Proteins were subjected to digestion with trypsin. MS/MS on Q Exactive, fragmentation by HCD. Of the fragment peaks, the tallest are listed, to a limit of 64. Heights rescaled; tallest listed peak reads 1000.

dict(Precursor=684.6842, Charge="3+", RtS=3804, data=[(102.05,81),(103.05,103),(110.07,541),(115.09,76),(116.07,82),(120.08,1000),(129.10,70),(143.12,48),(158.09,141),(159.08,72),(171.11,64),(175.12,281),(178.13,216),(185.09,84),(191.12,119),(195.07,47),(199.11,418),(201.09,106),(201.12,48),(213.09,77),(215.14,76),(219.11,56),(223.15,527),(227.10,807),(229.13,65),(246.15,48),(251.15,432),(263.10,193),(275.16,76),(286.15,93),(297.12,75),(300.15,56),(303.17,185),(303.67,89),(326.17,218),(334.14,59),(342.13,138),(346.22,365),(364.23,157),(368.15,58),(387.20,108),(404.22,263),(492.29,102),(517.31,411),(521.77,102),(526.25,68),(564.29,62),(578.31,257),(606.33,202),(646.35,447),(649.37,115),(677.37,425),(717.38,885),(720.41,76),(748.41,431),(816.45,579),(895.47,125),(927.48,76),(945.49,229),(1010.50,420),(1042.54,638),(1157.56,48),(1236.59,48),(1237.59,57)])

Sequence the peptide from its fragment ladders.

Precursor m/z = 684.6842, charge = 3+, neutral mass = 2051.031 Da.

y series from the C-terminal end, starting value H2O + H+ (19.018):
y1 175.12: +156.10 = R
y2 246.15: +71.03 = A
y3 303.17: +57.02 = G
y4 404.22: +101.05 = T
y5 517.31: +113.09 = L/I
y6 646.35: +129.04 = E
y7 717.38: +71.03 = A
y8 816.45: +99.07 = V
y9 945.49: +129.04 = E
y10 1042.54: +97.05 = P
y11 1157.56: +115.02 = D
Last y -> MH+ (whole peptide): 894.48 = a stretch of undetermined residues

Starting from a proton (1.007), the b series reads from the N-terminus:
b2 251.15: +250.14 = perhaps H + L/I (order unknown)
b3 364.23: +113.08 = L/I
b4 492.29: +128.06 = Q
b? 606.33: +114.04 = tentatively N, or G + G
b? 677.37: +71.04 = A
b? 748.41: +71.04 = A
b? 895.47: +147.06 = F
b? 1010.50: +115.03 = D
b? 1236.59: +226.09 = perhaps E + P (order unknown)

What the steps support is [250.14]LQ[114.04]AAFDPEVAELTGAR; they leave the rest open. L stands for leucine or isoleucine, which have the same mass.

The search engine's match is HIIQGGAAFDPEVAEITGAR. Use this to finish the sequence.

HI accounts for the 250.14 gap (calc. 250.143).
GG accounts for the 114.04 gap (calc. 114.043).
The whole peptide comes to 2051.044 Da, against 2051.031 measured.

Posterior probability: 99%
Peak assignments: 102.05 -> E immonium | 110.07 -> H immonium | 120.08 -> F immonium | 143.12 -> internal-VA-CO | 158.09 -> y1-NH3 | 159.08 -> internal-TG | 171.11 -> internal-VA | 175.12 -> y1 | 185.09 -> internal-DP-CO | 191.12 -> internal-AF-CO | 199.11 -> internal-PE-CO | 201.09 -> internal-AE | 213.09 -> internal-DP | 215.14 -> internal-IT | 219.11 -> internal-AF | 223.15 -> a2 | 227.10 -> internal-PE | 229.13 -> y2-NH3 | 246.15 -> y2 | 251.15 -> b2 | 263.10 -> internal-FD | 275.16 -> b5 2+ | 286.15 -> y3-NH3 | 300.15 -> internal-EVA | 303.17 -> y3 | 303.67 -> b6 2+ | 326.17 -> internal-PEV | 334.14 -> internal-AFD | 342.13 -> internal-DPE | 346.22 -> b3-H2O | 364.23 -> b3 | 387.20 -> y4-NH3 | 404.22 -> y4 | 492.29 -> b4 | 517.31 -> y5 | 521.77 -> y10 2+ | 526.25 -> internal-PEVAE | 606.33 -> b6 | 646.35 -> y6 | 649.37 -> a7 | 677.37 -> b7 | 717.38 -> y7 | 720.41 -> a8 | 748.41 -> b8 | 816.45 -> y8 | 895.47 -> b9 | 927.48 -> y9-H2O | 945.49 -> y9 | 1010.50 -> b10 | 1042.54 -> y10 | 1157.56 -> y11 | 1236.59 -> b12 | 1237.59 -> b12 M+1